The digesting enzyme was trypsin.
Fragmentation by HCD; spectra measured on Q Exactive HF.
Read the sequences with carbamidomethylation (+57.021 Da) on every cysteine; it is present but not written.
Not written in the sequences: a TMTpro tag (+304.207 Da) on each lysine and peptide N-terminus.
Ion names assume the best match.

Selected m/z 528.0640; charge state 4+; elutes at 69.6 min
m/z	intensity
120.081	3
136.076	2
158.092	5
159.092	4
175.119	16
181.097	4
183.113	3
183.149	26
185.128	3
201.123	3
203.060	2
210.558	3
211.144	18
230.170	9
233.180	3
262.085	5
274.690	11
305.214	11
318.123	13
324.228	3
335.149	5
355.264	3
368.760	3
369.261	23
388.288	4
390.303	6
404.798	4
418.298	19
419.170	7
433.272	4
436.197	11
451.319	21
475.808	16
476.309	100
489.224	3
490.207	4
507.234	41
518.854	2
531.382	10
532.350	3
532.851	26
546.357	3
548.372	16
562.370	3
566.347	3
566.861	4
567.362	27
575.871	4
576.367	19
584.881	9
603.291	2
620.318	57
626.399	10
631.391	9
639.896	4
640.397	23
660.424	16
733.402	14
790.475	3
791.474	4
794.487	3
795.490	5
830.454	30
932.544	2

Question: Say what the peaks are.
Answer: {"175.119": "y1", "335.149": "y2", "436.197": "y3", "507.234": "y4", "620.318": "y5", "733.402": "y6", "830.454": "y7", "369.261": "b1++", "476.309": "b3++", "532.851": "b4++", "576.367": "b5++", "640.397": "b6++", "158.092": "y1-NH3", "318.123": "y2-NH3", "419.170": "y3-NH3", "489.224": "y4-H2O", "490.207": "y4-NH3", "603.291": "y5-NH3", "567.362": "b5-H2O++", "631.391": "b6-H2O++", "183.113": "int(LS-H2O)", "183.149": "int(PL-CO)", "185.128": "int(IA)", "201.123": "int(LS)", "211.144": "int(PL)", "262.085": "int(TC)", "324.228": "int(PLI)", "305.214": "intact tag"}

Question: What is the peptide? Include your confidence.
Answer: KVDLSQPLIATCR, 0.99

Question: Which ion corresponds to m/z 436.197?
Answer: The ion y3 gives the peak at m/z 436.197; it corresponds to the last 3 residues (TCR), charge 1+.

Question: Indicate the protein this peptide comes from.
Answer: Thiosulfate sulfurtransferase (Tst, P24329), residues 237 to 249.

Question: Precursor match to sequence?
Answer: The computed m/z is 528.0641; the error is therefore -0.2 ppm.